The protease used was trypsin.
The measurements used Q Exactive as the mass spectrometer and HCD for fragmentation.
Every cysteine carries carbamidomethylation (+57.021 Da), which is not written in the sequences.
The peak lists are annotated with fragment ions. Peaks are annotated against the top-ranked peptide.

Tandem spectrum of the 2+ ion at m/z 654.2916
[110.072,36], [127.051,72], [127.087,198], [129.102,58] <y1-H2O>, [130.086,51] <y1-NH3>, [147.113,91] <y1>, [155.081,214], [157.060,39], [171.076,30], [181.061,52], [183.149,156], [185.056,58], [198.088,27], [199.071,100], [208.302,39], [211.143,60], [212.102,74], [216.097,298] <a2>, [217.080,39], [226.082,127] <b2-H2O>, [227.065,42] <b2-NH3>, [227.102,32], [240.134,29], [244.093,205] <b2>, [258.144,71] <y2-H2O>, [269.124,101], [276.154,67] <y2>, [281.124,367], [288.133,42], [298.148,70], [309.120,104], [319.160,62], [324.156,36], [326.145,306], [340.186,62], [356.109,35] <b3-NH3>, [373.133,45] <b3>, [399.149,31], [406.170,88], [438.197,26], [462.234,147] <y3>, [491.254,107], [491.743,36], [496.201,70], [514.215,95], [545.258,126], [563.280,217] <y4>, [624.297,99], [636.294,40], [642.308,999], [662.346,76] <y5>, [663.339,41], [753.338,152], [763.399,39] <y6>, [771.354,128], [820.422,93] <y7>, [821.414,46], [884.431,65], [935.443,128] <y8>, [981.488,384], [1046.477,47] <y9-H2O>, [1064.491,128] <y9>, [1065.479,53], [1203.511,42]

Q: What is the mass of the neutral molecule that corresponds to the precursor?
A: (m/z − 1.00728) × 2 = 1306.569 Da.

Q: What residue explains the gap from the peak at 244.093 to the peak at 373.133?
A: The observed gap, 129.040, agrees with the residue mass of glutamate (E), 129.043.

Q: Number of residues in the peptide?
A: 11 residues long.

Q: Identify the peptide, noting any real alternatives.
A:
  NEEDGTVTWEK (99%)

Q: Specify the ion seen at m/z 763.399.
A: The peak at m/z 763.399 is y6: the last 6 residues (TVTWEK), charge 1+.

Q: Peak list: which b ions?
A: b2 and b3.

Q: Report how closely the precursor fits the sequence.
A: Taking 654.2911 as the calculated m/z, the error equals +0.7 ppm.